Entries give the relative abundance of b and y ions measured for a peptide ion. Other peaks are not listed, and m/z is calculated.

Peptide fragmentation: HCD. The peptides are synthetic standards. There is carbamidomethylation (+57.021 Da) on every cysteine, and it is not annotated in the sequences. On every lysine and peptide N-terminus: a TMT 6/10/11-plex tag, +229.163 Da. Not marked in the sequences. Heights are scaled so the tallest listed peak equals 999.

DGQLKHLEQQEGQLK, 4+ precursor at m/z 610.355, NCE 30
245.1835	30	y2++
345.1971	460	b1
376.2757	999	y1
379.8976	350	b6+++
417.5922	170	b7+++
460.6064	490	b8+++
466.2741	90	y6++
489.3598	779	y2
500.8132	500	b5++
503.2926	609	b9+++
530.2772	40	b3
545.9788	519	b10+++
569.3427	559	b6++
588.9930	759	b11+++
599.3525	90	y11+++
608.0002	320	b12+++
617.4184	190	y3
625.8847	320	b7++
650.6863	190	b13+++
651.3668	120	y9++
674.4398	599	y4
688.3810	50	b14+++
690.4060	350	b8++
698.7406	40	y14+++
754.4353	210	b9++
803.4824	210	y5
818.4646	70	b10++
882.9859	60	b11++
911.4966	50	b12++
931.5410	60	y6
975.5259	40	b13++
1059.5996	30	y7

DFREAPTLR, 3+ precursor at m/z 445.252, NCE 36
175.1190	340	y1
243.6554	90	y4++
288.2030	30	y2
324.6870	100	b3++
345.1971	659	b1
389.2083	60	b4++
389.2507	50	y3
421.7458	20	y7++
424.7268	130	b5++
473.2532	60	b6++
486.3035	340	y4
492.2656	90	b2
495.2800	999	y8++
523.7770	190	b7++
557.3406	150	y5
580.3191	50	b8++
686.3832	150	y6
1046.5469	20	b7

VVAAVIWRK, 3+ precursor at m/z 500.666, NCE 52
329.2386	689	b1
359.7317	20	y3++
376.2757	470	y1
428.3070	589	b2
499.3441	999	b3
532.3768	20	y2
570.3813	719	b4
669.4497	140	b5
718.4562	20	y3
831.5402	10	y4
1001.6458	10	y6
1072.6829	20	y7
1171.7512	20	y8

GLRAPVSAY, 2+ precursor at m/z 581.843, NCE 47
182.0812	999	y1
253.1183	240	y2
287.1917	400	b1
314.2106	80	b4++
340.1503	40	y3
362.7370	160	b5++
400.2757	679	b2
412.2712	80	b6++
455.7872	120	b7++
536.2715	160	y5
556.3768	200	b3
607.3086	40	y6
627.4139	40	b4
724.4667	120	b5
763.4097	40	y7
876.4938	80	y8
910.5671	80	b7

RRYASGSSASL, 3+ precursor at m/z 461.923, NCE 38
132.1019	899	y1
219.1339	687	y2
271.6898	37	b2++
353.2215	12	b3++
386.2713	25	b1
388.7401	25	b4++
432.2561	25	b5++
460.7668	75	b6++
504.2828	212	b7++
547.7988	999	b8++
583.3174	549	b9++
626.8334	162	b10++
1094.5905	25	b8